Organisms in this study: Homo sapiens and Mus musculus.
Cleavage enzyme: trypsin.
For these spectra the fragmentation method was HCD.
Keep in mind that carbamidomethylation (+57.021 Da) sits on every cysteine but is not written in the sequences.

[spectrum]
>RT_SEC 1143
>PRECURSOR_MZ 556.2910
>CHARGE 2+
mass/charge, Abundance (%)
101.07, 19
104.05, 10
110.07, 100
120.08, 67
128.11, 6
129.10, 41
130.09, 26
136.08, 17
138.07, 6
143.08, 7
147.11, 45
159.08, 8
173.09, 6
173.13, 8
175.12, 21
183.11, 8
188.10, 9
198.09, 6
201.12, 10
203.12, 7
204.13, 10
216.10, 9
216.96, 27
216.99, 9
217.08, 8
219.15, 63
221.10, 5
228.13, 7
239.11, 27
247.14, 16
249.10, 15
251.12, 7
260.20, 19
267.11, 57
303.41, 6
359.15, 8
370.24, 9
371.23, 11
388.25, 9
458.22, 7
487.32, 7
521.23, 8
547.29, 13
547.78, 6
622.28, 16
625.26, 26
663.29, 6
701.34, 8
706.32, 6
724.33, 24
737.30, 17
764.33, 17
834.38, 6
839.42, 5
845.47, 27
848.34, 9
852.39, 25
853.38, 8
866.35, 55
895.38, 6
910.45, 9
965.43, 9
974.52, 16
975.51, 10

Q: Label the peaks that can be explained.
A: y1 +K (147.11), y2 +I (260.20), y3 +Q (388.25), y4 +V (487.32), y7 +TQE (845.47), y8 +E (974.52), b2 +HE (267.11), b5 +TQE (625.26), b6 +V (724.33), b7 +Q (852.39), y1-H2O (129.10), y1-NH3 (130.09), y3-H2O (370.24), y3-NH3 (371.23), b2-H2O (249.10), b6-H2O (706.32), b7-H2O (834.38), a2 (239.11), prec-H2O 2+ (547.29), prec-NH3 2+ (547.78), internal VQ (228.13), internal ETQ (359.15), internal TQEV (458.22), Imm-Q (101.07), Imm-H (110.07)

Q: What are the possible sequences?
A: HETQEVQIK
Confidence: firm, 99%

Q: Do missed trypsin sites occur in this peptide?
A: No missed cleavages.